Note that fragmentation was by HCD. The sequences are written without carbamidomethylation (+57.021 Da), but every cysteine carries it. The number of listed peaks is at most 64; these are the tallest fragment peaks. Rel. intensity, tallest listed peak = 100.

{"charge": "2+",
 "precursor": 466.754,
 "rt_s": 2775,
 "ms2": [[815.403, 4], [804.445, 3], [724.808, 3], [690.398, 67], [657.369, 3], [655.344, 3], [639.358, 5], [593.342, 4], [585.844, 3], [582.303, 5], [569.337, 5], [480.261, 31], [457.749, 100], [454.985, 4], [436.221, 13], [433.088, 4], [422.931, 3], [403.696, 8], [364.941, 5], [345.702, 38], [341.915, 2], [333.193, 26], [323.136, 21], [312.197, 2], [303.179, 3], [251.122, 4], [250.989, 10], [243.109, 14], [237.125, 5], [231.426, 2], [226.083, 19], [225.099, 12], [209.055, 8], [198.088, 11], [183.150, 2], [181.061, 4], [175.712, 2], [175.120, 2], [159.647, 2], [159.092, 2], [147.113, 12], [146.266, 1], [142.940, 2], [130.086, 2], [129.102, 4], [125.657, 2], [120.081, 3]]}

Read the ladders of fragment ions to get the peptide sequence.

The precursor appears at m/z 466.754 with charge 2+; its neutral mass is 931.493 Da.

y ions, from the C-terminus, starting at water plus a proton (19.018):
y1 147.113: +128.095 = K
y2 333.193: +186.080 = W
y3 480.261: +147.068 = F
y4 593.342: +113.081 = L/I
y5 690.398: +97.056 = P
y6 804.445: +114.047 = N
From the last y ion up to MH+: 128.06 = Q

The peptide that matches is QNPLFWK, with a calculated mass of 931.492 Da. The masses do not tell L from I, so that choice is not read from the ladders.

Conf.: 0.99
Assigned peaks: 120.081 -> imm(F), 129.102 -> y1-18, 130.086 -> y1-17, 147.113 -> y1, 159.092 -> imm(W), 225.099 -> b2-18, 226.083 -> b2-17, 243.109 -> b2, 323.136 -> b3-17, 333.193 -> y2, 345.702 -> y5^2, 436.221 -> b4-17, 457.749 -> p-18^2, 480.261 -> y3, 582.303 -> b5-18, 593.342 -> y4, 690.398 -> y5, 804.445 -> y6